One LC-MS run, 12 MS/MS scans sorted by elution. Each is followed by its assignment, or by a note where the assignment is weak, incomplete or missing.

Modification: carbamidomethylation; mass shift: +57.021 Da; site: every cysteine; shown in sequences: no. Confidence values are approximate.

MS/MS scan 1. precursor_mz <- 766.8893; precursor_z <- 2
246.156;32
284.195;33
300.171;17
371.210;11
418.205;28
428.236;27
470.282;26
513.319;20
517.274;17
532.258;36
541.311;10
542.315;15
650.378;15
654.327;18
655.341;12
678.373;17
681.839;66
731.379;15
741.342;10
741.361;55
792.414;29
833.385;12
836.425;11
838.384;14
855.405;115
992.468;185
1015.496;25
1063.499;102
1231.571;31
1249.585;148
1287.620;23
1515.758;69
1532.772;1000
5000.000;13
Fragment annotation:
246.156,y2
418.205,y4
517.274,y5
654.327,y6
741.361,y7
855.405,y8
992.468,y9
1063.499,y10
532.258,y10²⁺
1249.585,y11
681.839,y12²⁺
731.379,y13²⁺
284.195,b3
470.282,b4
541.311,b5
678.373,b6
792.414,b7
1287.620,b12
838.384,y8-NH3
1231.571,y11-H2O
513.319,a5
650.378,a6
1532.772,precursor
300.171,int IW
371.210,int IWA
Candidates:
- AVIWAHNSHVGDAR	near certain, 99%
Explained intensity: 91%; Cleavages seen: 11 of 13; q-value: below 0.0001

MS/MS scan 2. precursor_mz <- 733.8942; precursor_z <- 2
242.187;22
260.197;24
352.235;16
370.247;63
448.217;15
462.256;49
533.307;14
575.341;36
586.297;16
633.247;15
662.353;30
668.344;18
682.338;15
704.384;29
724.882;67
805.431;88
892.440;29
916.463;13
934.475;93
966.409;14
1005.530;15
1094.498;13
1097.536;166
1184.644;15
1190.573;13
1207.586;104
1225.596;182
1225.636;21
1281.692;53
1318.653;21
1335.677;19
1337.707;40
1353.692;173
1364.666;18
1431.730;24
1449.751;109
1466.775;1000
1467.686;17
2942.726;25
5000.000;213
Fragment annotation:
260.197,y2
462.256,y4
575.341,y5
704.384,y6
805.431,y7
934.475,y8
1097.536,y9
1225.596,y10
1353.692,y11
242.187,b2
370.247,b3
533.307,b4
662.353,b5
892.440,b7
1005.530,b8
1207.586,b10
916.463,y8-H2O
1335.677,y11-H2O
668.344,y11-H2O²⁺
352.235,b3-H2O
724.882,precursor-H2O²⁺
1466.775,precursor
Candidates:
- LKQYETELSDLK	near certain, 99%
Explained intensity: 77%; Cleavages seen: 9 of 11; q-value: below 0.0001

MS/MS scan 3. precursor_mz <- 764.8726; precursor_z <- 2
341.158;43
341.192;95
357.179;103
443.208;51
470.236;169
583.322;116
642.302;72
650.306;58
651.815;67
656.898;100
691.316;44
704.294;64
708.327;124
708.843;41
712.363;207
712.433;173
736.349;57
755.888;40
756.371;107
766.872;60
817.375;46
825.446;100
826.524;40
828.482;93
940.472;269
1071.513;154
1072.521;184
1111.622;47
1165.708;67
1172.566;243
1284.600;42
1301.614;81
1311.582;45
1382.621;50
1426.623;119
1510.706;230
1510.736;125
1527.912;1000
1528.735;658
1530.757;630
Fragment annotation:
341.192,y3
470.236,y4
583.322,y5
712.363,y6
825.446,y7
940.472,y8
1071.513,y9
1172.566,y10
1301.614,y11
708.327,y12²⁺
357.179,b3
704.294,b6
817.375,b7
1382.621,b12
642.302,y11-H2O²⁺
1528.735,precursor
1072.521,y9+i
Candidates:
- LNETMDIEIEHGK	near certain, 99%
Explained intensity: 45%; Cleavages seen: 11 of 12; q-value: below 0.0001

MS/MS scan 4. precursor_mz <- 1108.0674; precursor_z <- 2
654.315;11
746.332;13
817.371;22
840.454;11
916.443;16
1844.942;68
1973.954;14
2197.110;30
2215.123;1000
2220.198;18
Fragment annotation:
840.454,y7
1844.942,y17
1973.954,y18
654.315,b7
817.371,b8
916.443,b9
2215.123,precursor
Candidates:
- AVAEPDAYVTSASIGHLKEEK	very likely, 90%
Explained intensity: 95%; Cleavages seen: 6 of 20; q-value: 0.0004

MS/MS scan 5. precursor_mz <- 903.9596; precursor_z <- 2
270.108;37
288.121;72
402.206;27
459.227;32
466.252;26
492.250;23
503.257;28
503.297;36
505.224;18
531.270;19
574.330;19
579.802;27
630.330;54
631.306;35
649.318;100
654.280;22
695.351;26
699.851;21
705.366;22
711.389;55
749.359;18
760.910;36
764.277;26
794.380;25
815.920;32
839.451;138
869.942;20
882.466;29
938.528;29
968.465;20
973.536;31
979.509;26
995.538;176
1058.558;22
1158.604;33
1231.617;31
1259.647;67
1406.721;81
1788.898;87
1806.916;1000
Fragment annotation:
503.297,y5
574.330,y6
711.389,y7
839.451,y8
938.528,y9
995.538,y10
1158.604,y11
579.802,y11²⁺
1259.647,y12
630.330,y12²⁺
1406.721,y13
288.121,b3
649.318,b6
968.465,b9
695.351,y13-NH3²⁺
815.920,y15-H2O²⁺
270.108,b3-H2O
631.306,b6-H2O
794.380,b7-H2O
1806.916,precursor
Candidates:
- ASELFTYGVQHAGGTIR	near certain, 99%
Explained intensity: 79%; Cleavages seen: 10 of 16; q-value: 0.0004

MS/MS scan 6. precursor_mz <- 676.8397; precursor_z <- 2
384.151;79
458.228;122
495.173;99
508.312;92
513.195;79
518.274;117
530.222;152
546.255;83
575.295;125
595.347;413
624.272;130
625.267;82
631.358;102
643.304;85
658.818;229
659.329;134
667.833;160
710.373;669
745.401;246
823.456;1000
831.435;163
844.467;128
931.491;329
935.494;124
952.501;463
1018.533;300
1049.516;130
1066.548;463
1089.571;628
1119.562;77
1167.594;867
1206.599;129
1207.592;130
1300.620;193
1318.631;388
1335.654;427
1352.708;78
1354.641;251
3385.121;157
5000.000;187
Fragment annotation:
508.312,y4
595.347,y5
710.373,y6
823.456,y7
952.501,y8
1066.548,y9
1167.594,y10
530.222,b5
643.304,b6
1049.516,y9-NH3
575.295,y10-H2O²⁺
384.151,b4-NH3
513.195,b5-NH3
667.833,precursor-H2O²⁺
458.228,int TNEL
Candidates:
- GQTNELDSFTIK	near certain, 99%
Explained intensity: 50%; Cleavages seen: 7 of 11; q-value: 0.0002
Looks chimeric with: YVASSVNLWNAK (2+), giving y4 518.274, y5 631.358, y6 745.401, y7 844.467, y9 1018.533, y10 1089.571

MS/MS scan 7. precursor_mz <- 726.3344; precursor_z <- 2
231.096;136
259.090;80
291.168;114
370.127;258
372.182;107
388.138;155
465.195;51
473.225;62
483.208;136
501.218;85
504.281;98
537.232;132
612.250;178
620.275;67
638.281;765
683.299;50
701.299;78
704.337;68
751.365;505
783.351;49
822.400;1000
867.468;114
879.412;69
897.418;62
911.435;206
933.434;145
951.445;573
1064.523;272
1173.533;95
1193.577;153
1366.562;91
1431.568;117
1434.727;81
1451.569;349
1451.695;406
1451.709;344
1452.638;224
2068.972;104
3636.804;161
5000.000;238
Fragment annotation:
291.168,y3
537.232,y5
638.281,y6
751.365,y7
822.400,y8
951.445,y9
1064.523,y10
1193.577,y11
259.090,b2
388.138,b3
501.218,b4
701.299,b6
620.275,y6-H2O
933.434,y9-H2O
370.127,b3-H2O
483.208,b4-H2O
612.250,b5-H2O
683.299,b6-H2O
897.418,b8-H2O
231.096,a2
473.225,a4
Candidates:
- EEELEAITMDSGK	near certain, 99%
Explained intensity: 63%; Cleavages seen: 8 of 12; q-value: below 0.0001

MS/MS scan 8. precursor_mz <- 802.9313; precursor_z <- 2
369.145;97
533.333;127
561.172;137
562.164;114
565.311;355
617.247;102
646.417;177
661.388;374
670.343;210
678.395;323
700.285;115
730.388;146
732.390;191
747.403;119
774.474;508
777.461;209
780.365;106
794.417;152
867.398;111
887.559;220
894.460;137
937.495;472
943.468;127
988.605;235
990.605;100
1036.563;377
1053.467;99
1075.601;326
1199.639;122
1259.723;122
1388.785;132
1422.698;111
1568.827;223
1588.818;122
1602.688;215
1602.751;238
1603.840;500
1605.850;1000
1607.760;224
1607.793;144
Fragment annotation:
661.388,y6
774.474,y7
887.559,y8
988.605,y9
1388.785,y14
617.247,b7
700.285,b8-H2O
794.417,precursor-NH3²⁺
Candidates:
- SEGASGQTIISQLVSK	very likely, 90%
Explained intensity: 21%; Cleavages seen: 5 of 15; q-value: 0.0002

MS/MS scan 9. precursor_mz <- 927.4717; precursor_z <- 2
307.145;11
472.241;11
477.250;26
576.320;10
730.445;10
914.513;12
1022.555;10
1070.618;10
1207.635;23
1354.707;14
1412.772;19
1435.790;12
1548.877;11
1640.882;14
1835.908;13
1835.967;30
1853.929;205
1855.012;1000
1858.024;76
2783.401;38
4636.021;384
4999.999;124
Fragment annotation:
1022.555,y8
1207.635,y10
1354.707,y11
1853.929,precursor
Candidates:
- LGDDVFGQDYLENLKK	toss-up, 60%
Looks chimeric with: LTLDNLDRPQLVGLCK (2+), giving y2 307.145, y4 477.250, y5 576.320, y8 914.513, y9 1070.618, y12 1412.772, b13 1435.790, b14 1548.877, y14 1640.882

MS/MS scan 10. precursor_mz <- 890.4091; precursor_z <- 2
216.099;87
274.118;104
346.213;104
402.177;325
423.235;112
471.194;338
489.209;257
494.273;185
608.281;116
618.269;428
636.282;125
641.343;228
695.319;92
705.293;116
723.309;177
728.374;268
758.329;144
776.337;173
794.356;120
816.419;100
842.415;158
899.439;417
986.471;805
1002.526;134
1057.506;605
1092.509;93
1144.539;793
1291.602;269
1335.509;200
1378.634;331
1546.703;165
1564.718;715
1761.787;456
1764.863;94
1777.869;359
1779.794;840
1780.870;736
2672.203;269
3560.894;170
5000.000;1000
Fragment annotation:
423.235,y3
494.273,y4
641.343,y5
728.374,y6
842.415,y7
899.439,y8
986.471,y9
1057.506,y10
1144.539,y11
1291.602,y12
1378.634,y13
1564.718,y14
216.099,b2
402.177,b3
489.209,b4
636.282,b5
723.309,b6
1546.703,y14-H2O
471.194,b4-H2O
618.269,b5-H2O
705.293,b6-H2O
776.337,b7-H2O
608.281,a5
695.319,a6
274.118,int WS
Candidates:
- SQWSFSASGNSFAFTR	near certain, 99%
Explained intensity: 61%; Cleavages seen: 12 of 15; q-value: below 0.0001

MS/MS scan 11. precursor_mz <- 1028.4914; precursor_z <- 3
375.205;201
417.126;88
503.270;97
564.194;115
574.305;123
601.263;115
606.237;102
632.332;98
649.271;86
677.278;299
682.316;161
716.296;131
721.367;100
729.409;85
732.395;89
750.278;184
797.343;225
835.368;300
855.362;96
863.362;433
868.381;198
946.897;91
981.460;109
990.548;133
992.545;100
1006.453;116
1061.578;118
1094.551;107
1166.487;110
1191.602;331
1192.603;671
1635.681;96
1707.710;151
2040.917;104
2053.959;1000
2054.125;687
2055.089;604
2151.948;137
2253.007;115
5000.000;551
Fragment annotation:
375.205,y3
990.548,y9
1061.578,y10
1006.453,b9
1166.487,b10
1707.710,b15
Candidates:
- ILQSDGNDYCPCVNATTLAFINAGIPMK	toss-up, 60%

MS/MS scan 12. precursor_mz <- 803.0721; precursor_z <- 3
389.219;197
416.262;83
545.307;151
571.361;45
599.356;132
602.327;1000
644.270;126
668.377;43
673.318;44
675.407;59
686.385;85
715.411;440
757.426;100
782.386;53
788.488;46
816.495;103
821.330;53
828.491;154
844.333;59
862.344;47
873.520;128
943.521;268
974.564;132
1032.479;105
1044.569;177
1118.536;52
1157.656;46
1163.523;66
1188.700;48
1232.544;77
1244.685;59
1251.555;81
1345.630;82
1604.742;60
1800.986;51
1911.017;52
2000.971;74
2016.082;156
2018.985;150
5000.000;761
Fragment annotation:
416.262,y3
545.307,y4
602.327,y5
715.411,y6
828.491,y7
943.521,y8
1044.569,y9
1157.656,y10
1244.685,y11
2018.985,y18
389.219,b3
599.356,b5
686.385,b6
757.426,b7
1032.479,b9
1163.523,b10
2000.971,y18-H2O
668.377,b6-H2O
1232.544,b11-H2O
1345.630,b12-H2O
571.361,a5
644.270,int PLSACD
Candidates:
- FIQPLSACDMSLTDLLGELQR	near certain, 99%
Explained intensity: 65%; Cleavages seen: 14 of 20; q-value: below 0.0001

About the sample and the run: The sample analysed here came from Adineta vaga. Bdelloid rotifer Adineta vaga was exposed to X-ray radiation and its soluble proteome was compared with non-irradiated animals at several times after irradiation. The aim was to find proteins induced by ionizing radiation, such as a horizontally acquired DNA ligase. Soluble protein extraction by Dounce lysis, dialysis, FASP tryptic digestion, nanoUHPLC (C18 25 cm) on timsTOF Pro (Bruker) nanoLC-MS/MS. Proteins were cut into peptides with trypsin. Run on timsTOF Pro.